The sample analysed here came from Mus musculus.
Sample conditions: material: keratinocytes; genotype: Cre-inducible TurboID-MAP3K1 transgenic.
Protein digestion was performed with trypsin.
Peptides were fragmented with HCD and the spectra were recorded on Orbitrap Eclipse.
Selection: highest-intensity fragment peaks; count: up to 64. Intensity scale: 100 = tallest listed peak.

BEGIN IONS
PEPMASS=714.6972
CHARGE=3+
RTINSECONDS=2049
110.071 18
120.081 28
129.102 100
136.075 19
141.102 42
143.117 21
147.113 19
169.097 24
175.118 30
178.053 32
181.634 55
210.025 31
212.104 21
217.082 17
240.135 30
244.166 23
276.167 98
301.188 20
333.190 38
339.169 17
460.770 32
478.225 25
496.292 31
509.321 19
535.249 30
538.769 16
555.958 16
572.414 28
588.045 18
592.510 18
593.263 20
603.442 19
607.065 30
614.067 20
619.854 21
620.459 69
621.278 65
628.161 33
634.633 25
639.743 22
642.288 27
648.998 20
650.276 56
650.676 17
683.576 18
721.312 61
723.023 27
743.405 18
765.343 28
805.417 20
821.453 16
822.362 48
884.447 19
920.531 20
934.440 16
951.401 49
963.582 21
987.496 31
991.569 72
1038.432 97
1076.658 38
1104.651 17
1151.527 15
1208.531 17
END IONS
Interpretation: APAIRPGGTLGLSETAD(+57.02)SDTR (toss-up, 40%); alternatively APAIRPGGTLGLSETADSD(+57.02)TR (long shot, 35%)
Peak identities for the leading candidate:
- 141.102: a2+
- 169.097: b2+
- 175.118: y1+
- 212.104: int PGG
- 240.135: b3+
- 276.167: y2+
- 478.225: y4+
- 496.292: b11++
- 509.321: b5+
- 650.276: y5+
- 721.312: y6+
- 821.453: b9+
- 822.362: y7+
- 951.401: y8+
- 987.496: y19++
- 991.569: b11+
- 1038.432: y9+
- 1076.658: a12+
- 1104.651: b12+
- 1151.527: y10+
- 1208.531: y11+